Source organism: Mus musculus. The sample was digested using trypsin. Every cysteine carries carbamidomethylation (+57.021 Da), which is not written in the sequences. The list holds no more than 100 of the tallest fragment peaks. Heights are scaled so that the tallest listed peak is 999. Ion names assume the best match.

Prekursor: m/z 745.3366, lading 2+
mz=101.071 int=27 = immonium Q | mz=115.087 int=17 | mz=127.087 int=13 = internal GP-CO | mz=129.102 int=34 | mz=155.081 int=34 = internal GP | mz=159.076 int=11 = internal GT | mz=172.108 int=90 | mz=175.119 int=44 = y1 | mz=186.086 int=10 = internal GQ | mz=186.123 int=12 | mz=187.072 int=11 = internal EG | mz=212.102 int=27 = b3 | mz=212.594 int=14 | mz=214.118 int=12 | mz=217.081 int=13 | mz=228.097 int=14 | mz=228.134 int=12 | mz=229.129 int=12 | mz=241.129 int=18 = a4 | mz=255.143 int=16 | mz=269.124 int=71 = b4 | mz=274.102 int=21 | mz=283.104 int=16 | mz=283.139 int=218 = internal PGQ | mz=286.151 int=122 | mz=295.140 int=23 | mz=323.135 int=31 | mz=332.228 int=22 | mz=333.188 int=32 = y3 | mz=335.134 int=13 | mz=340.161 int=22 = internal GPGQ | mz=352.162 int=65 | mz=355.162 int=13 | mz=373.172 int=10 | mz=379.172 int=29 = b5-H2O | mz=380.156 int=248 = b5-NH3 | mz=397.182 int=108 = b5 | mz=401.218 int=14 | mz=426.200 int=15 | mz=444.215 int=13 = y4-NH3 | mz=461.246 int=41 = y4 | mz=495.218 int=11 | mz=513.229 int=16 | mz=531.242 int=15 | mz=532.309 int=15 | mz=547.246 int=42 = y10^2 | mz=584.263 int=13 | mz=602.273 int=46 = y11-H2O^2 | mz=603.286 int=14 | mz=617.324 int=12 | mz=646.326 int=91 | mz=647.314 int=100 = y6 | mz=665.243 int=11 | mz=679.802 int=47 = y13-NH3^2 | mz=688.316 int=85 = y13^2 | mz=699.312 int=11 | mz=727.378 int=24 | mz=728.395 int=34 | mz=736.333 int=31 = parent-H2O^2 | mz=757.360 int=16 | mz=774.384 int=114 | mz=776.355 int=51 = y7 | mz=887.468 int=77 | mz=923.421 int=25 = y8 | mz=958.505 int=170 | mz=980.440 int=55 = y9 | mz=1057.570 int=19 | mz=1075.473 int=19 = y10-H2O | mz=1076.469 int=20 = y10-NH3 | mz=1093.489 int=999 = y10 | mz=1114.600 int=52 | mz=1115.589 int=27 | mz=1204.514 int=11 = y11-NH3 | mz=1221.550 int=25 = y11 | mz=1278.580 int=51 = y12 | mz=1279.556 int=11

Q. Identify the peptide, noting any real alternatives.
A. GGPGQP[+15.9949]GFEGEQGTR
Posterior probability: 0.90

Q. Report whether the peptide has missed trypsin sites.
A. No.

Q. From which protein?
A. Collagen alpha-3(VI) chain (Col6a3, E9PWQ3), residues 2210 to 2224.